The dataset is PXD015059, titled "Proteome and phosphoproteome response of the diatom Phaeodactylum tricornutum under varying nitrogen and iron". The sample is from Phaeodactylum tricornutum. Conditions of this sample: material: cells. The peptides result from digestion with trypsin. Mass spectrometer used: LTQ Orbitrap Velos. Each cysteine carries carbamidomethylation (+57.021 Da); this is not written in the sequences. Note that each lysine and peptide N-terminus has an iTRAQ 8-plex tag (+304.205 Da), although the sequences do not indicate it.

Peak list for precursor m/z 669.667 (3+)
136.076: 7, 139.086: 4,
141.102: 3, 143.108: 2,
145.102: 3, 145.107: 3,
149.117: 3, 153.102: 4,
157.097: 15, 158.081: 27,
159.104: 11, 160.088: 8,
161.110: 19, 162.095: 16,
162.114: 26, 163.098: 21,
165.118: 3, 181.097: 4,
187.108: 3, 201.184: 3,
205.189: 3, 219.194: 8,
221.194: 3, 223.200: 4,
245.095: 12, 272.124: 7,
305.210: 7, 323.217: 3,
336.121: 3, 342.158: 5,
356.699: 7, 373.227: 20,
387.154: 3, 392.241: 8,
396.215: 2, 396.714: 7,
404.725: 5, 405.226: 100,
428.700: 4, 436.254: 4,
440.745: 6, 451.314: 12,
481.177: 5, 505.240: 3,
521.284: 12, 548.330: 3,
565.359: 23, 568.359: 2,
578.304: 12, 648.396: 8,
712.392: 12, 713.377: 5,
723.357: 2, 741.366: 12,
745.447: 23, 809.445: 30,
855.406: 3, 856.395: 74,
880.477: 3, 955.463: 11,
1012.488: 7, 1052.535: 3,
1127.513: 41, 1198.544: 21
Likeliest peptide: SEGYDVGDAPM[Oxidation]NK (confidence 0.99)
Modified residues: oxidation on M11 | Elemental formula: C71[13C]14H135N21[15N]2O30S | Theoretical neutral mass: 2005.9876 Da | Intensity explained: 69% | Protein: magnesium chelatase (CHLH, B5Y3F4) | Residues: 491-503 | Protein's organism: Phaeodactylum tricornutum
Ions assigned: 451.31 [y1 +K] | 565.36 [y2 +N] | 712.39 [y3 +M[Oxidation]] | 356.70 [y3^2] | 809.45 [y4 +P] | 405.23 [y4^2] | 880.48 [y5 +A] | 440.75 [y5^2] | 1052.54 [y7 +GD] | 392.24 [b1 +S] | 521.28 [b2 +E] | 578.30 [b3 +G] | 741.37 [b4 +Y] | 856.40 [b5 +D] | 955.46 [b6 +V] | 1012.49 [b7 +G] | 1127.51 [b8 +D] | 1198.54 [b9 +A] | 548.33 [y2-NH3] | 648.40 [y3-CH4SO] | 745.45 [y4-CH4SO] | 373.23 [y4-CH4SO^2] | 396.71 [y4-NH3^2] | 723.36 [b4-H2O] | 713.38 [a4] | 157.10 [internal VG] | 245.10 [internal PM[Oxidation]] | 272.12 [internal DVG] | 136.08 [imm Y] | 305.21 [tag ion]